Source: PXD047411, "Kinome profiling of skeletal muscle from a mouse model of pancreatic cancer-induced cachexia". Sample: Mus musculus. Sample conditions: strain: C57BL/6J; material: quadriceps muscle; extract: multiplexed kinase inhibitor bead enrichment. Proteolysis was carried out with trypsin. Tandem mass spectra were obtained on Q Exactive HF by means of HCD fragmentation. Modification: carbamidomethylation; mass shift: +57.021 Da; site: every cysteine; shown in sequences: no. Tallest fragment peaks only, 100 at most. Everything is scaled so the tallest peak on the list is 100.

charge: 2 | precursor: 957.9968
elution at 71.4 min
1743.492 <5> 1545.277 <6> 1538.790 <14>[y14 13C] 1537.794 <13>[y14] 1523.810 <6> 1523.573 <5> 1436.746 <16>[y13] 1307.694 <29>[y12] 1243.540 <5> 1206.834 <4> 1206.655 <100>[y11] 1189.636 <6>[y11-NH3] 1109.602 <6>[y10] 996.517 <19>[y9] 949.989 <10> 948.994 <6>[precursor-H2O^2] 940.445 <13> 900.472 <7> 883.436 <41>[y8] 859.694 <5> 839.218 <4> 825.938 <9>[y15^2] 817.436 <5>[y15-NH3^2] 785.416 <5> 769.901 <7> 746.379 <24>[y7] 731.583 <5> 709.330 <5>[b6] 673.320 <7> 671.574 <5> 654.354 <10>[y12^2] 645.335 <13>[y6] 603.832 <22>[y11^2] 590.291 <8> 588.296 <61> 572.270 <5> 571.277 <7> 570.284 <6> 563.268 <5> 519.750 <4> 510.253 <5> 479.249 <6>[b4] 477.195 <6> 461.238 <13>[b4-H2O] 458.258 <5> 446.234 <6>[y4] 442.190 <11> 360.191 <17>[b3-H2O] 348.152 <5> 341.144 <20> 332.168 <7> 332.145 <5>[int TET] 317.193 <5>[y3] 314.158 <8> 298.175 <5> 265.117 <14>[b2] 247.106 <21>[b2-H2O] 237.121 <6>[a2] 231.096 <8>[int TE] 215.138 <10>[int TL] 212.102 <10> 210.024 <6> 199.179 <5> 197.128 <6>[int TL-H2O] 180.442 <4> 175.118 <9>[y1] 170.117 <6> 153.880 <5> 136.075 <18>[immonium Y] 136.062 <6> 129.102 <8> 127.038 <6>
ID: YTLTETPLLHTAQEAAR, 99%
Modifications: none
Theoretical neutral mass: 1913.9847 Da
Precursor mass error: -2.9 ppm
Backbone bonds with an ion: 13 of 16
Protein: Nebulin (Neb, A0A571BF58)
Measured neutral mass: 1913.979 Da
Order not shown by the fragments: Y1-T2, A12-Q13